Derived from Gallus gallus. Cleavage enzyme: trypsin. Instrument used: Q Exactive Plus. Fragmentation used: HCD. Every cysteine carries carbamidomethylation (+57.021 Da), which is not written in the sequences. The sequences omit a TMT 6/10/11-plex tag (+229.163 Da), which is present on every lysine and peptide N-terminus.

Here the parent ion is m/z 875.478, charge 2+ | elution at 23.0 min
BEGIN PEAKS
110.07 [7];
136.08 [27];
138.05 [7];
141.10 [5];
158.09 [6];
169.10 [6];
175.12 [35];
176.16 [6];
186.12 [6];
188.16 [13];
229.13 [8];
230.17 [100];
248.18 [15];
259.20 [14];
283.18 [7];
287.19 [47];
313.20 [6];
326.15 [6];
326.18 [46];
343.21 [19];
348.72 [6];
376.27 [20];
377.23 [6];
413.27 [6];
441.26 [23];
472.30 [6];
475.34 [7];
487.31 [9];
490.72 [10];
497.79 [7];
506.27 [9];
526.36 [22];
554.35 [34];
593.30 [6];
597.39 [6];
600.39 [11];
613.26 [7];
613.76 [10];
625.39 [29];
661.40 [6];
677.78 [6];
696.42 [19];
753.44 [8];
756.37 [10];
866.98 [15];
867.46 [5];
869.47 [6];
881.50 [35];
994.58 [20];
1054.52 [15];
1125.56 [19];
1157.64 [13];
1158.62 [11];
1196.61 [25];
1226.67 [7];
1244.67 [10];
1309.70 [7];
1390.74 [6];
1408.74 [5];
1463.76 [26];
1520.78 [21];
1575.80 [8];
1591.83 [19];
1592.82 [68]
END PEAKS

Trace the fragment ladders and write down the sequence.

A precursor at m/z 875.478 with charge 2+ means a neutral mass of 1748.941 Da.

Reading the y ions from the C-terminus, with water plus a proton (19.018) as the start:
y1 175.12: +156.10 = R
y3 343.21: +168.09 = a gap (could be A + P, in either order)
y4 506.27: +163.06 = Y
y5 593.30: +87.03 = S
y6 756.37: +163.07 = Y
y(n) 1054.52: +298.15 = a gap, not read here
y(n) 1125.56: +71.04 = A
y(n) 1196.61: +71.05 = A
y(n) 1309.70: +113.09 = L/I
y(n) 1463.76: +154.06 = a gap (could be G + P, in either order)
Final y -> MH+: 286.19 = G with the terminal +229.16

The b series is read from the N-terminus and starts from a proton (1.007):
b1 287.19: +286.18 = G with the terminal +229.16
b3 441.26: +154.07 = a gap (could be G + P, in either order)
b4 554.35: +113.09 = L/I
b5 625.39: +71.04 = A
b6 696.42: +71.03 = A
b7 753.44: +57.02 = G
b8 881.50: +128.06 = Q
b9 994.58: +113.08 = L/I
b10 1157.64: +163.06 = Y
b11 1244.67: +87.03 = S

The steps fix G{154.07}LAAGQLYSY{168.09}R, where a mass stands for residues that they leave open. Each L may be isoleucine.

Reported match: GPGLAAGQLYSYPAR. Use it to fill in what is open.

PG accounts for the 154.07 gap (calc. 154.074).
PA accounts for the 168.09 gap (calc. 168.090).
Calculated mass 1748.941 Da; observed 1748.941 Da.

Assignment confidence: very high, 99%
Assignments:
136.08	Imm-Y
141.10	internal PA-CO
158.09	y1-NH3
169.10	internal PA
175.12	y1
229.13	y2-NH3
230.17	intact tag
259.20	a1
287.19	b1
326.18	y3-NH3
343.21	y3
413.27	a3
441.26	b3
506.27	y4
526.36	a4
554.35	b4
593.30	y5
597.39	a5
625.39	b5
696.42	b6
753.44	b7
756.37	y6
881.50	b8
994.58	b9
1054.52	y9
1125.56	y10
1157.64	b10
1196.61	y11
1226.67	b11-H2O
1244.67	b11
1309.70	y12
1463.76	y14